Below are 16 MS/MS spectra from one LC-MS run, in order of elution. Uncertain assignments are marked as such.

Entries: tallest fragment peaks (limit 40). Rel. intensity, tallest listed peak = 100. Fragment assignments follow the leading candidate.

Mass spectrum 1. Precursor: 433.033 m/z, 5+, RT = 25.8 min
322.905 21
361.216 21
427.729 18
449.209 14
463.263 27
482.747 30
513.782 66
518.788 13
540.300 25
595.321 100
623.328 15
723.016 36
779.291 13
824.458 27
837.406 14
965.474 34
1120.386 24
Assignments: y5 at 595.32; y7 at 824.46; y8++ at 463.26; y9++ at 513.78; b5 at 623.33; b7 at 837.41; b8 at 965.47; y10-H2O++ at 540.30
Possible sequences:
* FSKPYVDQVATTTKPHVDK (fairly confident)

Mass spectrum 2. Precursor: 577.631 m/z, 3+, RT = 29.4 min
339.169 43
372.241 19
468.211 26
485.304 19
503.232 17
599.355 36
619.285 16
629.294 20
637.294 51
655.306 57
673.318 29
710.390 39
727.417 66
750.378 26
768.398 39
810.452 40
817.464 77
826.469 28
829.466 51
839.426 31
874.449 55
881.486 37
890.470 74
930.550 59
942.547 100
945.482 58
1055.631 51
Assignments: y4 at 485.30; y5 at 599.36; y6 at 727.42; y7 at 874.45; y8 at 945.48; b6 at 673.32; y6-NH3 at 710.39; y7-CH4SO at 810.45; y8-CH4SO at 881.49; b3-NH3 at 339.17; b4-NH3 at 468.21; b6-H2O at 655.31; b7-H2O at 768.40; b8-H2O at 839.43; int. M[Oxidation]QNL at 503.23
Possible sequences:
* QQVESTLAM[Oxidation]QNLQPK (fairly confident)

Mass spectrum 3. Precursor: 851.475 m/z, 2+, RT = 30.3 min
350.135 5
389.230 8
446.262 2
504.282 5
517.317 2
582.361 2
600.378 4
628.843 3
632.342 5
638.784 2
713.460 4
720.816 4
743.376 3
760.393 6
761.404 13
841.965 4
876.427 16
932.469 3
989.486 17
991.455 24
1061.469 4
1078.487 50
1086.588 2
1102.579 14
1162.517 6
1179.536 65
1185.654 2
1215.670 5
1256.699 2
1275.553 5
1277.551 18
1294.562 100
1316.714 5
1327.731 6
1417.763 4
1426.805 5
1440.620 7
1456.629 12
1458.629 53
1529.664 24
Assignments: y4 at 446.26; y10 at 932.47; y11 at 989.49; y12 at 1102.58; y13 at 1215.67; y14 at 1316.71; y15 at 1417.76; b6 at 600.38; b7 at 713.46; b12 at 1086.59; b13 at 1185.65; b14 at 1256.70; b14++ at 628.84; b15 at 1327.73; b16 at 1426.81; b6-H2O at 582.36
Possible sequences:
* KGVTTIIGGGDSVAAVEK (confident)

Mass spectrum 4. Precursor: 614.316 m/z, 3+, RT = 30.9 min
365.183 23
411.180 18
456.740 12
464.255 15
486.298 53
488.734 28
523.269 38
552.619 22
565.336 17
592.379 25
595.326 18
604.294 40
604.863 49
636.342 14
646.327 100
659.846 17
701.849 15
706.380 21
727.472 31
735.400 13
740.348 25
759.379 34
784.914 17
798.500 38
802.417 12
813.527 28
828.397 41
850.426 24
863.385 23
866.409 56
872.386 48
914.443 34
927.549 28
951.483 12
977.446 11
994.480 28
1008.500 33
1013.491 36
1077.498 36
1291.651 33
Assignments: y5 at 565.34; y8 at 914.44; y9 at 1077.50; y11++ at 659.85; y13++ at 784.91; y14+++ at 552.62; b5 at 523.27; b6 at 636.34; b8++ at 464.26
Possible sequences:
* NASHLLKYDSM[Oxidation]LGTFK (fairly confident)

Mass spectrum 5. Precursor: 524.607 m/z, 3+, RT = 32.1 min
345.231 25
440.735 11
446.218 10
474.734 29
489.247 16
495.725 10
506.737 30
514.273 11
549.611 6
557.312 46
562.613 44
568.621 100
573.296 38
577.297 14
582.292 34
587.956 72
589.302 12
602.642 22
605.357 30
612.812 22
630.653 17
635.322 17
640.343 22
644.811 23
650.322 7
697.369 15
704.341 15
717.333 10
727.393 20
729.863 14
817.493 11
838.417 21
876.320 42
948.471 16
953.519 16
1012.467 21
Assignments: y3 at 345.23; y5 at 557.31; y6 at 704.34; y10 at 1012.47; y10++ at 506.74; y12++ at 644.81; y14++ at 729.86; y6-CH4SO at 640.34; y10-CH4SO at 948.47; y12-CH4SO++ at 612.81
Possible sequences:
* IGILYGGGHM[Oxidation]PDLGR (fairly confident)

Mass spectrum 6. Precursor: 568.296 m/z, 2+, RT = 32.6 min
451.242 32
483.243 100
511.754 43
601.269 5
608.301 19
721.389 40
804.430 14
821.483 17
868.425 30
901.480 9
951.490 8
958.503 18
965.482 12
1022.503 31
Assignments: y5 at 608.30; y6 at 721.39; y7 at 868.43; y8 at 965.48; y8++ at 483.24; y9 at 1022.50; y9++ at 511.75; y7-CH4SO at 804.43; y8-CH4SO at 901.48; y8-CH4SO++ at 451.24; y9-CH4SO at 958.50; int. PM[Oxidation]LNE at 601.27
Possible sequences:
* IGPM[Oxidation]LNEFAK (confident)

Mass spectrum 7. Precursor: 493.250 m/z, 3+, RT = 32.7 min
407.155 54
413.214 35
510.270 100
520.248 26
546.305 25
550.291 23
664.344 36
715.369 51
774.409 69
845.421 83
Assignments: y3 at 413.21; y4 at 510.27; y7 at 845.42; b3 at 407.16; b4 at 520.25
Possible sequences:
* YQDLISTFPHEK (fairly confident)

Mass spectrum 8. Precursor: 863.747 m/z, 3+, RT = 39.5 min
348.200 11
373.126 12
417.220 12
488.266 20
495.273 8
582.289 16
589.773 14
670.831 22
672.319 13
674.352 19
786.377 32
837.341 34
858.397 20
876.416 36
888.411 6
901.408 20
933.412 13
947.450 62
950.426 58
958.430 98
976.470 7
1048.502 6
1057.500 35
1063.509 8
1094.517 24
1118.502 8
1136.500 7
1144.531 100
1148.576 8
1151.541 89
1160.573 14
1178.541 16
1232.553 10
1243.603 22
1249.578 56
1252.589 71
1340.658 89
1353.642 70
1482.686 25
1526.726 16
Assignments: y6 at 582.29; y8 at 786.38; y9 at 901.41; y10 at 958.43; y11 at 1057.50; y12 at 1144.53; y13 at 1243.60; y14 at 1340.66; y14++ at 670.83; y16 at 1526.73; b7 at 837.34; b8 at 950.43; b9 at 1063.51; b10 at 1178.54; b10++ at 589.77; b11 at 1249.58; b11-NH3 at 1232.55
Possible sequences:
* SNNKDDYLIDAPVSVGDGFSFSGGK (confident)

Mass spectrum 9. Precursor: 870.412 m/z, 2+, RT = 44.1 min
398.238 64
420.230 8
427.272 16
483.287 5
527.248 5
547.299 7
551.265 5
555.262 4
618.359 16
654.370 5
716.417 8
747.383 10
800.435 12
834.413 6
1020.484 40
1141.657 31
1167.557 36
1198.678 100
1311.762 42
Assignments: y3 at 420.23; y4 at 551.27; y6 at 747.38; y7 at 834.41; y9 at 1020.48; y10 at 1167.56; b5-H2O at 555.26
Possible sequences:
* ELSGWFGESPVMSWK (fairly confident)

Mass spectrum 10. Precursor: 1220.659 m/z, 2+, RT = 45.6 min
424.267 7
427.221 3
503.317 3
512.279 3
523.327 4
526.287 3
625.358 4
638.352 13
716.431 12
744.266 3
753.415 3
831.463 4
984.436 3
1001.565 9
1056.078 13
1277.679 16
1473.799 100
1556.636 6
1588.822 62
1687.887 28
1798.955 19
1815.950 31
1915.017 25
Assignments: y5 at 503.32; y8 at 716.43; y9 at 831.46; y11 at 1001.57; y13 at 1277.68; y15 at 1473.80; y16 at 1588.82; y17 at 1687.89; y18 at 1815.95; y19 at 1915.02; y21++ at 1056.08; b4 at 427.22; b5 at 526.29; b6 at 625.36; b7 at 753.42; int. PVVQV at 523.33; int. PVVQVD at 638.35
Possible sequences:
* SEIPVVQVDPVFEGLDGGVGSLVK (confident)

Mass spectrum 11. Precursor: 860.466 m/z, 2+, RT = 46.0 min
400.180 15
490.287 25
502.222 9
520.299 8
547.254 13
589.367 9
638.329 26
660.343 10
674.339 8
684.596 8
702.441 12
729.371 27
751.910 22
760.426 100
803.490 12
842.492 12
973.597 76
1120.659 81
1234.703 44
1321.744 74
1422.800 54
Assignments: y4 at 490.29; y5 at 589.37; y6 at 702.44; y7 at 803.49; y9 at 973.60; y10 at 1120.66; y11 at 1234.70; y12 at 1321.74; y13 at 1422.80; y14++ at 760.43; y8-H2O at 842.49; y14-NH3++ at 751.91; int. PTSNF at 547.25
Possible sequences:
* EAPTSNFLGTLVELTK (confident)

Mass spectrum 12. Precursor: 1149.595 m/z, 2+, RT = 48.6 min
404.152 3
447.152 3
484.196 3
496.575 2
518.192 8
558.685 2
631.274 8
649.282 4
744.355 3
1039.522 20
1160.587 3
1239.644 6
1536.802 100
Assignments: y10 at 1039.52; y12 at 1239.64; y15 at 1536.80; b6 at 649.28; b5-H2O at 484.20; b6-H2O at 631.27; b7-H2O at 744.36
Possible sequences:
* DDALSFIPSISLPSNAASFAFK (tentative)

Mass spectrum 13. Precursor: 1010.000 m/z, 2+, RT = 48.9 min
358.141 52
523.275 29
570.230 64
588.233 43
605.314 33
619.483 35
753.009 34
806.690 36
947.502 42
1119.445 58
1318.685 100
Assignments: y5 at 605.31; y12 at 1318.69; b3 at 358.14; b5 at 588.23; b5-H2O at 570.23
Possible sequences:
* [Gln->pyro-Glu]-QVM[Oxidation]ETLTGDVVELTEDIK (tentative)

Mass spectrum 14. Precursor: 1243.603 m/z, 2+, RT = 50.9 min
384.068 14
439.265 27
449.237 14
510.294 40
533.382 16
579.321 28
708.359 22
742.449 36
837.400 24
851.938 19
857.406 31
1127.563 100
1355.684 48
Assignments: y4 at 510.29; y9 at 1127.56; y11 at 1355.68; b6-H2O at 579.32; b7-H2O at 708.36; b8-H2O at 837.40
Possible sequences:
* [Gln->pyro-Glu]-QTLLGTEEFEIDPEDYITYVK (tentative)

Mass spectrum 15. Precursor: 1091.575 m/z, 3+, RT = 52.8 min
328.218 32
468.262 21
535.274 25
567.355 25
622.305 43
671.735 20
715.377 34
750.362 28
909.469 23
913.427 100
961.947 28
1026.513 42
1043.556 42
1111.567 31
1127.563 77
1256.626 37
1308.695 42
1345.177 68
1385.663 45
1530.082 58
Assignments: y5 at 535.27; y6 at 622.31; y7 at 750.36; y8 at 913.43; y9 at 1026.51; y10 at 1127.56; b6-H2O at 567.36
Possible sequences:
* TLLVSAPGLGQYVSGAILFEETLYQSTTEGK (fairly confident)

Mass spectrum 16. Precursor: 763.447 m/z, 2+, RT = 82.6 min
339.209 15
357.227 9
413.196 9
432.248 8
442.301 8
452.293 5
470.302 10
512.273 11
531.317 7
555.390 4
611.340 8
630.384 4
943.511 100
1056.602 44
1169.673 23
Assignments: y4 at 432.25; y5 at 531.32; y6 at 630.38; y9 at 943.51; y10 at 1056.60; y11 at 1169.67; b5 at 470.30; b4-H2O at 339.21; b5-H2O at 452.29; int. PTDVV at 512.27; int. PTDVVV at 611.34
Possible sequences:
* GVSLLLPTDVVVADK (fairly confident)

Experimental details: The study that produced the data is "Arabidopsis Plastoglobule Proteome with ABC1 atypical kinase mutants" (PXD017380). The biological material was derived from Arabidopsis thaliana. The study asks how loss of ABC1 atypical kinases changes the protein composition of chloroplast plastoglobules and thylakoids in Arabidopsis. Wild type and null mutants abc1k1, abc1k3 and abc1k6 were grown on soil, and plastoglobule and thylakoid proteins were separated on two gels (biological replicates). Each lane was cut into gel slices and analysed by label-free LC-MS/MS. Sample conditions: strain: Col-0; time: 2.5 weeks growth; medium: soil, 16 hour photoperiod. Enzyme: trypsin. Acquisition was done on Q Exactive.